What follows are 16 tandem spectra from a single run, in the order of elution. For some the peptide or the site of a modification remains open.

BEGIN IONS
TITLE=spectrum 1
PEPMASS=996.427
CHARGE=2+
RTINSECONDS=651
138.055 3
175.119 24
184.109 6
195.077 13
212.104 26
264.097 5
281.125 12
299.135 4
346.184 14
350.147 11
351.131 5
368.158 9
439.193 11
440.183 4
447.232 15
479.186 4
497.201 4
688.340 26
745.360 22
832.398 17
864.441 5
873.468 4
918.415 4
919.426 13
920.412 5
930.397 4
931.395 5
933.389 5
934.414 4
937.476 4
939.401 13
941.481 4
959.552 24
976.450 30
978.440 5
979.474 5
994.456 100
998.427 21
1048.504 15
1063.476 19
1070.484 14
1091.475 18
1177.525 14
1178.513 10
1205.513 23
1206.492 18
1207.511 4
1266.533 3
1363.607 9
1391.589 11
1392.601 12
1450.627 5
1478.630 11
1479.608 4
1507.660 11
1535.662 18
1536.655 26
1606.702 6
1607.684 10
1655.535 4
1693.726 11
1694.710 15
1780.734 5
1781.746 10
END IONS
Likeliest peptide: NPSSAGS(fo)WNSGSSGPGSTGNR
Assignment confidence: 55%
Other possibilities: NPSSAGSWNS(fo)GSSGPGSTGNR, 35%
The site of the modification is ambiguous.
Labelled peaks for the first candidate:
175.119 y1+
184.109 a2+
195.077 b2-NH3+
212.104 b2+
281.125 b3-H2O+
299.135 b3+
346.184 y3+
368.158 b4-H2O+
439.193 b5-H2O+
440.183 b5-NH3+
447.232 y4+
497.201 b6-NH3+
688.340 y7+
745.360 y8+
832.398 y9+
919.426 y10+
930.397 y20-H2O++
939.401 y20++
976.450 y11+
1063.476 y12+
1177.525 y13+
1363.607 y14+
1478.630 y15+
1535.662 y16+
1536.655 y16+ isotope
1606.702 y17+
1693.726 y18+
1780.734 y19+
1781.746 y19+ isotope

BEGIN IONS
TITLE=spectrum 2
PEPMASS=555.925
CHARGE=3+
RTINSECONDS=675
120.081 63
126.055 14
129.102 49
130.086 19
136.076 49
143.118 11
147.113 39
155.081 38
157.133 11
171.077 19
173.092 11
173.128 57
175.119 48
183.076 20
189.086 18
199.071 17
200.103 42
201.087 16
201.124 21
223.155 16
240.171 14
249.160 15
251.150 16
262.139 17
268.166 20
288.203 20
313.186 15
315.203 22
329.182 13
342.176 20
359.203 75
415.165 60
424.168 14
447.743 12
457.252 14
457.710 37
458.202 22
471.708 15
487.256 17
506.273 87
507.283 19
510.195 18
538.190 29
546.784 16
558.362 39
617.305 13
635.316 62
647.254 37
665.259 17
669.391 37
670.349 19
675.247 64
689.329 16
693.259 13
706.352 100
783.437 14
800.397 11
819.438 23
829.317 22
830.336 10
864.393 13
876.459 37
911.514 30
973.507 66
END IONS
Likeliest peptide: ESS(fo)SHHPGIAEFPSR
Assignment confidence: 35%
Other possibilities: ESSS(fo)HHPGIAEFPSR, 35%; (fo)-ESSSHHPGIAEFPSR, 10%; something else, 20%
The site of the modification is ambiguous.
Labelled peaks for the first candidate:
120.081 imm F
155.081 PG internal
173.092 AE-CO internal
175.119 y1+
183.076 AE-H2O internal
189.086 a2+
199.071 b2-H2O+
201.087 AE internal
268.166 PGI internal
342.176 y3-NH3+
359.203 y3+
415.165 b8-H2O++
424.168 b8++
471.708 b9-H2O++
487.256 y9++
506.273 y4+
538.190 b5-H2O+
546.784 y10-H2O++
617.305 y5-H2O+
635.316 y5+
665.259 a6+
675.247 b6-H2O+
689.329 y6-NH3+
693.259 b6+
706.352 y6+
819.438 y7+
829.317 b8-H2O+
876.459 y8+
973.507 y9+

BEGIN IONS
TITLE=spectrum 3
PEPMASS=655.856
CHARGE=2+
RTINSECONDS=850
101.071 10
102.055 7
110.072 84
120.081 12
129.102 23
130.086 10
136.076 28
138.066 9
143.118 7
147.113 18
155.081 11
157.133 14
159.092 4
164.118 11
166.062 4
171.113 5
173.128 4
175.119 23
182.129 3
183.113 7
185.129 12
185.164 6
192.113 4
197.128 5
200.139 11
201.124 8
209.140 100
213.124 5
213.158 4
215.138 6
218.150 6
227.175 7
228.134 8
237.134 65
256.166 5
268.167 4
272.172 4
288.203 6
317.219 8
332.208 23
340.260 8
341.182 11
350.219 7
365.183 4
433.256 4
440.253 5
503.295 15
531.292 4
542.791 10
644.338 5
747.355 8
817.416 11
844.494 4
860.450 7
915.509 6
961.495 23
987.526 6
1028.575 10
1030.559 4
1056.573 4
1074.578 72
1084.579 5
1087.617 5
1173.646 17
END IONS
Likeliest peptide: HVLTLT(fo)DQVTR
Assignment confidence: 75%
Other possibilities: HVLTLTDQVT(fo)R, 10%; something else, 15%
The site of the modification is ambiguous.
Labelled peaks for the first candidate:
101.071 imm Q
110.072 imm H
173.128 VT-CO internal
175.119 y1+
183.113 VT-H2O internal
185.164 VL-CO internal
197.128 LT-H2O internal
200.139 QV-CO internal
201.124 VT internal
209.140 a2+
213.158 VL internal
215.138 LT internal
228.134 QV internal
237.134 b2+
332.208 b3-H2O+
350.219 b3+
365.183 y6-H2O++
433.256 b4-H2O+
503.295 y4+
860.450 y7+
961.495 y8+
1056.573 y9-H2O+
1074.578 y9+
1173.646 y10+

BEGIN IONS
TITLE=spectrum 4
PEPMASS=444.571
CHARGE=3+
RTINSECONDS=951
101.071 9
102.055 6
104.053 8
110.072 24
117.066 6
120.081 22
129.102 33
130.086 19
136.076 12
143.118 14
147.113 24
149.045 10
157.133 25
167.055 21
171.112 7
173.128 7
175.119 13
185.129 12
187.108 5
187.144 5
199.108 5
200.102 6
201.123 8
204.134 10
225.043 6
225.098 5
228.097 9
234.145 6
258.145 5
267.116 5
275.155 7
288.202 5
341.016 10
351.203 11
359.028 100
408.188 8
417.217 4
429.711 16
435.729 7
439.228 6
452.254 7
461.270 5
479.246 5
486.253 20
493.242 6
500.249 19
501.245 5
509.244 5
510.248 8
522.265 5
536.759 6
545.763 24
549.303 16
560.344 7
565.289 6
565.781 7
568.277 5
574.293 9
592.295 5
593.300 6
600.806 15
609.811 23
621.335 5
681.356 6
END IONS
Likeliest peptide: LAILGIHNEVSK, carrying a calcium ion in place of two protons (+37.947 Da) at an undetermined site
Assignment confidence: 40%
Other possibilities: something else, 60%
Labelled peaks:
110.072 imm H
129.102 y1-H2O+
130.086 y1-NH3+
147.113 y1+
157.133 a2+
185.129 b2+
234.145 y2+
500.249 b9++
565.289 y10-H2O++
565.781 y10-NH3++
574.293 y10++
593.300 b11++
600.806 y11-H2O++
609.811 y11++

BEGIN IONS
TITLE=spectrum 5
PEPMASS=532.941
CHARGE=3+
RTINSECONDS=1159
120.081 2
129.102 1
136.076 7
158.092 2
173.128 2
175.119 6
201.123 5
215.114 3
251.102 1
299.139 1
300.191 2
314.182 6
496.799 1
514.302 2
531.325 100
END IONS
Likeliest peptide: YYDYPSIAHLVQK
Assignment confidence: 60%
Other possibilities: something else, 40%
Labelled peaks:
129.102 y1-H2O+
136.076 imm Y
299.139 a2+
496.799 y9++

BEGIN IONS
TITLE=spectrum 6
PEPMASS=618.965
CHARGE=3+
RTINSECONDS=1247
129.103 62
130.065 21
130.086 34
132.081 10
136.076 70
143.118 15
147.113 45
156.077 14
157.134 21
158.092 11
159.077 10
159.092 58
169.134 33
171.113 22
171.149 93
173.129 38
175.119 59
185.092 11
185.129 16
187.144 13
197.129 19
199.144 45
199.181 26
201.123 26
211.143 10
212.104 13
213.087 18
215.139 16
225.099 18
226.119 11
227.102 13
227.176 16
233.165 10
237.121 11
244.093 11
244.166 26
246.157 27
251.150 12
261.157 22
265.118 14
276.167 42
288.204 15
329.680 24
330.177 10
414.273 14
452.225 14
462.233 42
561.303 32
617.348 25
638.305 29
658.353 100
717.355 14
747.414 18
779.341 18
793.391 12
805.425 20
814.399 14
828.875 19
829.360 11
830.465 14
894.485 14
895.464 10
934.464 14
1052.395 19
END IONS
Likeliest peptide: VVVAENFDEIVNNENK + a sodium ion in place of a proton (+21.982 Da) (site open)
Assignment confidence: 40%
Other possibilities: something else, 60%
Labelled peaks:
129.103 y1-H2O+
130.086 y1-NH3+
147.113 y1+
171.149 a2+
199.144 b2+
261.157 y2+
717.355 y6+
779.341 y13++
828.875 y14++

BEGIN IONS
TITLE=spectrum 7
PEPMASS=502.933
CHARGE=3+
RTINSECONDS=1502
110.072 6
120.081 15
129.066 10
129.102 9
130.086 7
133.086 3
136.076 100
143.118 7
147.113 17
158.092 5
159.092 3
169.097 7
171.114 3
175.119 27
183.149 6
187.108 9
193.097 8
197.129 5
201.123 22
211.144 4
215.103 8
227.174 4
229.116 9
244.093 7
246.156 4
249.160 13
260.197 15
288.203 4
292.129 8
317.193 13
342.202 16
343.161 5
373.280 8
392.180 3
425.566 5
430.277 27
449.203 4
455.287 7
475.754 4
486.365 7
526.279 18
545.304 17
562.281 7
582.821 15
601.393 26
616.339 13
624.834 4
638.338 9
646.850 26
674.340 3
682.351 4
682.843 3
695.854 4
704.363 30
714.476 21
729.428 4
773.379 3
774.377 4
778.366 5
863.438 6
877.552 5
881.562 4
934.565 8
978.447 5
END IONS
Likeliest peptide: none found

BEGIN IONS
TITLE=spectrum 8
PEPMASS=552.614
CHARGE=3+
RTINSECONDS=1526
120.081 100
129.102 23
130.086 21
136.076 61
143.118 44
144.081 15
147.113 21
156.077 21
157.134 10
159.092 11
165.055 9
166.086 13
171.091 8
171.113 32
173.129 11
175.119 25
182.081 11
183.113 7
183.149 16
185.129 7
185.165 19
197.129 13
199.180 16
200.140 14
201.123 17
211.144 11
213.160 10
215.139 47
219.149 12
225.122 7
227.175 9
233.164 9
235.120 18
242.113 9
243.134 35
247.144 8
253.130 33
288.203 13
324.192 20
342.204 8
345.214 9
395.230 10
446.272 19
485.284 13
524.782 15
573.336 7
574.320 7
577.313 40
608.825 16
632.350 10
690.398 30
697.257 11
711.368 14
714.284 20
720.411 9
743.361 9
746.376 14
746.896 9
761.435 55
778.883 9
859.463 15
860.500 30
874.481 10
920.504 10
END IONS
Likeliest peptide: no confident match

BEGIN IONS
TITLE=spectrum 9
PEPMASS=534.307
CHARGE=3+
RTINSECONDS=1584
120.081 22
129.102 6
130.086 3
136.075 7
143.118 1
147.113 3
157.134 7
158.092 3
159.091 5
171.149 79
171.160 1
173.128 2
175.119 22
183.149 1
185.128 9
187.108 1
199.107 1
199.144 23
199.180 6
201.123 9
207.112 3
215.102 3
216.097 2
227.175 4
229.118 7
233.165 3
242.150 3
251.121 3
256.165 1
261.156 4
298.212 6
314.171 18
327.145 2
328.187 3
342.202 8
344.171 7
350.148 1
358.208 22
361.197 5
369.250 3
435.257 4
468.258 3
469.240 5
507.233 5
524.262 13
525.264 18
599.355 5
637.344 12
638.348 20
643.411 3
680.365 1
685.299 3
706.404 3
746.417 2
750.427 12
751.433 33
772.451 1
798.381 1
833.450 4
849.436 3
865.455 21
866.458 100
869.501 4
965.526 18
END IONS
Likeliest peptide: LALIAASQSFLQPGGK
Assignment confidence: 99%
Calculated mass: 1599.8984 Da | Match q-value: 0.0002
Labelled peaks:
120.081 imm F
129.102 y1-H2O+
130.086 y1-NH3+
147.113 y1+
157.134 a2+
185.128 b2+
187.108 y2-NH3+
256.165 IAA internal
261.156 y3+
298.212 b3+
358.208 y4+
369.250 ALIA internal
469.240 y5-NH3+
599.355 y6+
746.417 y7+
751.433 b8-NH3+
833.450 y8+

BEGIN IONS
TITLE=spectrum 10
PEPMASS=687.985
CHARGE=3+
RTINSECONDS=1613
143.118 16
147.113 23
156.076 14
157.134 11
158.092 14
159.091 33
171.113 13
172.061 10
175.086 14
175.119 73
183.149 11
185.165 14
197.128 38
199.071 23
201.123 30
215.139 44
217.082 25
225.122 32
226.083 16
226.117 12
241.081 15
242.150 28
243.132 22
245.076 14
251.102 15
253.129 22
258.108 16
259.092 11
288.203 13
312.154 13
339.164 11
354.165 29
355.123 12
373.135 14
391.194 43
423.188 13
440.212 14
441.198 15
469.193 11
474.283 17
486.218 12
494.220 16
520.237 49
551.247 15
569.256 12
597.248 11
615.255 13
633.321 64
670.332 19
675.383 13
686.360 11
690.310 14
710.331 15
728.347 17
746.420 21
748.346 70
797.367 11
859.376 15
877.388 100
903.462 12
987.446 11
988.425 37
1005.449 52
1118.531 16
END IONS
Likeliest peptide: ELES(fo)QISELQEDLESER
Assignment confidence: 90%
Calculated mass: 2060.9386 Da | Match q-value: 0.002
Labelled peaks:
158.092 y1-NH3+
175.119 y1+
199.071 SE-H2O internal
201.123 IS internal
215.139 a2+
217.082 SE internal
225.122 b2-H2O+
242.150 QI internal
243.132 b2+
245.076 ES(fo) internal
258.108 QE internal
354.165 b3-H2O+
355.123 ES(fo)Q-H2O internal
373.135 ES(fo)Q internal
391.194 y3+
469.193 b4-H2O+
486.218 LES(fo)Q internal
494.220 y8-H2O++
520.237 y4+
597.248 b5-H2O+
633.321 y5+
710.331 b6-H2O+
728.347 b6+
748.346 y6+
797.367 b7-H2O+
859.376 y7-H2O+
877.388 y7+
987.446 y8-H2O+
988.425 y8-NH3+
1005.449 y8+
1118.531 y9+

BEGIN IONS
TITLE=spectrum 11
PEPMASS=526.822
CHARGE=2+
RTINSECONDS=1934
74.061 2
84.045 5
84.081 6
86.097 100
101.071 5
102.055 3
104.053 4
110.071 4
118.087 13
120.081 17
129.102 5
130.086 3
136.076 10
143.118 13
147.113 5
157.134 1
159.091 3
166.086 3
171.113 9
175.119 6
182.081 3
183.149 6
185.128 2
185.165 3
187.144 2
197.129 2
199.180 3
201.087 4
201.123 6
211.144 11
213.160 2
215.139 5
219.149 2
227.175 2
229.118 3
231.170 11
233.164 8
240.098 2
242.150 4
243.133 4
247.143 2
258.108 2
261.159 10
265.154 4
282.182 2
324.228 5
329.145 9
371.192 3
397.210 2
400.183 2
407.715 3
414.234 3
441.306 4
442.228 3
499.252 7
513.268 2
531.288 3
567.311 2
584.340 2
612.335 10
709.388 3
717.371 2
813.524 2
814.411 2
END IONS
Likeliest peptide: AVAEQIPLLV
Assignment confidence: 99%
Calculated mass: 1051.6277 Da | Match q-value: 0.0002
Labelled peaks:
84.045 imm E-H2O
86.097 imm L/I
101.071 imm Q
102.055 imm E
118.087 y1+
143.118 a2+
171.113 b2+
183.149 IP-CO internal
199.180 LL-CO internal
201.087 AE internal
211.144 IP internal
213.160 y2-H2O+
227.175 LL internal
231.170 y2+
240.098 EQ-H2O internal
242.150 b3+
258.108 EQ internal
324.228 IPL internal
329.145 AEQ internal
371.192 b4+
441.306 y4+
442.228 AEQI internal
499.252 b5+
584.340 a6+
612.335 b6+
709.388 b7+

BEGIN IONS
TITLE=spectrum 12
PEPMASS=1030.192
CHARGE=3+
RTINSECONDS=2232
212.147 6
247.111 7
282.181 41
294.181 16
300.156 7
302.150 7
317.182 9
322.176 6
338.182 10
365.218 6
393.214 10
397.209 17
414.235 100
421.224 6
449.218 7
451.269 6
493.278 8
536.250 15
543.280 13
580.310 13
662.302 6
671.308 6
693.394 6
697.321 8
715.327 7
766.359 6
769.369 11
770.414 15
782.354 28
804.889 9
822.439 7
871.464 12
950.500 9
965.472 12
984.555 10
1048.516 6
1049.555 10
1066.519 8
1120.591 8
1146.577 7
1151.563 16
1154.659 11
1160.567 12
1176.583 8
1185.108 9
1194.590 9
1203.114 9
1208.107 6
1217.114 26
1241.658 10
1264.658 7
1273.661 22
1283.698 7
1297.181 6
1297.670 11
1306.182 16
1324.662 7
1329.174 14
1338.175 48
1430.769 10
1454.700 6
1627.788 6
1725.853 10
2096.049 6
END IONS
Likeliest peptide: EGISQEALHTQM(ox)LTAVQEISHLIEPLAN
Assignment confidence: 99%
Calculated mass: 3087.5547 Da | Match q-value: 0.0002
Labelled peaks:
282.181 PLA internal
300.156 b3+
317.182 y3+
338.182 ISH internal
397.209 y4-NH3+
414.235 y4+
451.269 ISHL internal
493.278 HLIE internal
543.280 y5+
662.302 b12-H2O++
671.308 b12++
697.321 b7-H2O+
715.327 b7+
769.369 b14-H2O++
804.889 b15-H2O++
965.472 b9+
1048.516 b19++
1066.519 b10+
1151.563 b21-H2O++
1160.567 b21++
1194.590 b11+
1208.107 b22-H2O++
1217.114 b22++
1264.658 b23-H2O++
1273.661 b23++
1329.174 b24-H2O++
1338.175 b24++
1454.700 b13+
1725.853 b16+
2096.049 b19+

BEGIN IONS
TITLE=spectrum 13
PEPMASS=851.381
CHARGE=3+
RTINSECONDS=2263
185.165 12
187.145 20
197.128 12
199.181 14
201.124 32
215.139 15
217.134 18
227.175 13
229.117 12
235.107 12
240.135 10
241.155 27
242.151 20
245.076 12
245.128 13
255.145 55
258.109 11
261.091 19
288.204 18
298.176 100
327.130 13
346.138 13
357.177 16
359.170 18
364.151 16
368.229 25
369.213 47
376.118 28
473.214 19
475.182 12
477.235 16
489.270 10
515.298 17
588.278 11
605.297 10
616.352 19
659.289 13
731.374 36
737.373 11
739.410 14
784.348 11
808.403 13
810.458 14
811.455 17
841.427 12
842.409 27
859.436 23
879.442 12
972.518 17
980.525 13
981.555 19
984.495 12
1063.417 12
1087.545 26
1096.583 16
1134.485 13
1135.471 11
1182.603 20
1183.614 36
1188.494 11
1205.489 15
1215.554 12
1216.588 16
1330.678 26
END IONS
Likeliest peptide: AAPFNNWM(ox)EGAMEDLQDTFIVH
Assignment confidence: 85%
Other possibilities: AAPFNNWMEGAM(ox)EDLQDTFIVH, 15%
The site of the modification is ambiguous.
Calculated mass: 2551.1148 Da | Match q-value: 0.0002
Labelled peaks for the first candidate:
240.135 b3+
255.145 y2+
258.109 EGA internal
346.138 DTF-H2O internal
357.177 DLQ internal
359.170 PFN internal
364.151 DTF internal
368.229 y3+
376.118 MED internal
473.214 PFNN internal
477.235 DTFI internal
515.298 y4+
616.352 y5+
731.374 y6+
784.348 b7-NH3+
841.427 y7-H2O+
842.409 y7-NH3+
859.436 y7+
972.518 y8+
1087.545 y9+
1134.485 b10+
1188.494 b11-NH3+
1216.588 y10+

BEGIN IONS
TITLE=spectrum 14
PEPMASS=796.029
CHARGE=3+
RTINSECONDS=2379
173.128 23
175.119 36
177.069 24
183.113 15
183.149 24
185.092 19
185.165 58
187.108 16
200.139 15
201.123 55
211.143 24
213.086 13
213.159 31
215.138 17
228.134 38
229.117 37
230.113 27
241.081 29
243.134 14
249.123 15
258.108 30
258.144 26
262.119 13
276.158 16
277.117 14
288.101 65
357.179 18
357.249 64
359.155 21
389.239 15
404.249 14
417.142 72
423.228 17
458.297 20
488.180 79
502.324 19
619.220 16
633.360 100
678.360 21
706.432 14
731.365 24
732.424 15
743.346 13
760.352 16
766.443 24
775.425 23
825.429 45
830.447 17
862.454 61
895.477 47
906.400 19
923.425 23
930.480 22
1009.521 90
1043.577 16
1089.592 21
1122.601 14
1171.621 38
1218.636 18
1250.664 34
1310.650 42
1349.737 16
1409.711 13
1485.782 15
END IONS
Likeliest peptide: (fo)-MQEAMTQEVSDVFSDTTTPIK
Assignment confidence: 90%
Calculated mass: 2385.0716 Da | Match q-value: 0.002
Labelled peaks:
288.101 b2+
357.179 QEV internal
357.249 y3+
359.155 TQE internal
417.142 b3+
458.297 y4+
488.180 b4+
619.220 b5+
775.425 y7+
862.454 y8+
1009.521 y9+
1310.650 y12+
1409.711 y13+

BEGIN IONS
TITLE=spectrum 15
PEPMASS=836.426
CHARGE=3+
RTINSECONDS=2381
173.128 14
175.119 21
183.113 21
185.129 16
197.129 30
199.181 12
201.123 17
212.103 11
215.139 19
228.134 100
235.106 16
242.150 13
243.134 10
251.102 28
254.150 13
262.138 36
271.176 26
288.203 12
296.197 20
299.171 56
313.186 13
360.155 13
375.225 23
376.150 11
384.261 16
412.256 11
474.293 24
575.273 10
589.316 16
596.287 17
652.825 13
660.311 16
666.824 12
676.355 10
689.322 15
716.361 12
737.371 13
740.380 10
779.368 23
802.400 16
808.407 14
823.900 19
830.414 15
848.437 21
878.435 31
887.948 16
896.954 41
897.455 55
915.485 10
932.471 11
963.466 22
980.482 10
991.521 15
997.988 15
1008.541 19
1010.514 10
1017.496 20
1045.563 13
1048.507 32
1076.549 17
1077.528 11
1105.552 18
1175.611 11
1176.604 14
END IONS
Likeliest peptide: GVAALTSDPAVQAIVLDTASDVLDK + a potassium ion in place of a proton (+37.956 Da) (site open)
Assignment confidence: 90%
Labelled peaks:
228.134 b3+
242.150 VAA internal
262.138 y2+
271.176 a4+
299.171 b4+
313.186 QAI internal
375.225 y3+
384.261 a5+
412.256 b5+
474.293 y4+
589.316 y5+
676.355 y6+
830.414 parent-H2O+++
848.437 y8+
963.466 y9+
997.988 y19++
1048.507 y20++
1076.549 y10+
1175.611 y11+

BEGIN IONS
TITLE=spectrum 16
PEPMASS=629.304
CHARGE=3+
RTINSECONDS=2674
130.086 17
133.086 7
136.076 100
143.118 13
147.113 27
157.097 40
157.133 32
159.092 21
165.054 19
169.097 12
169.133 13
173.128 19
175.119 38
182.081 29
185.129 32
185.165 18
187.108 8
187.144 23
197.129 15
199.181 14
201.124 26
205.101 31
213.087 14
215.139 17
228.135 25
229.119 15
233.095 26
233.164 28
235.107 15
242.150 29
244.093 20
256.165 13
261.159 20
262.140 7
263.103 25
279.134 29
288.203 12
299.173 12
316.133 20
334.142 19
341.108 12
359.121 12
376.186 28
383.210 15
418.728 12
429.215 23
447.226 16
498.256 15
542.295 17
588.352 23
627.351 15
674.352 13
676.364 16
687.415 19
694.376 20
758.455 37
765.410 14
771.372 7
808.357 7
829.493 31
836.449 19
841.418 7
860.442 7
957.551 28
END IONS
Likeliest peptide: TMTIINNAIDFIQDNY
Assignment confidence: 90%
Calculated mass: 1884.8928 Da | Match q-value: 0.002
Labelled peaks:
136.076 imm Y
182.081 y1+
205.101 a2+
233.095 b2+
299.173 NAI internal
316.133 b3-H2O+
334.142 b3+
376.186 IDF internal
429.215 b4-H2O+
447.226 b4+
542.295 b5-H2O+
674.352 b6+
771.372 b7-NH3+
841.418 b8-H2O+

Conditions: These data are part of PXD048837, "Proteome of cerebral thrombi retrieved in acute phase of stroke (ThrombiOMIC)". Taxonomy: Homo sapiens. Conditions of this sample: material: cerebral thrombus; clinical group: acute ischemic stroke with large vessel occlusion; treatment: mechanical thrombectomy; extract: gel portion 130-40 kDa, in-gel tryptic digest. Proteolysis: trypsin. Fragmentation: HCD; instrument: Q Exactive.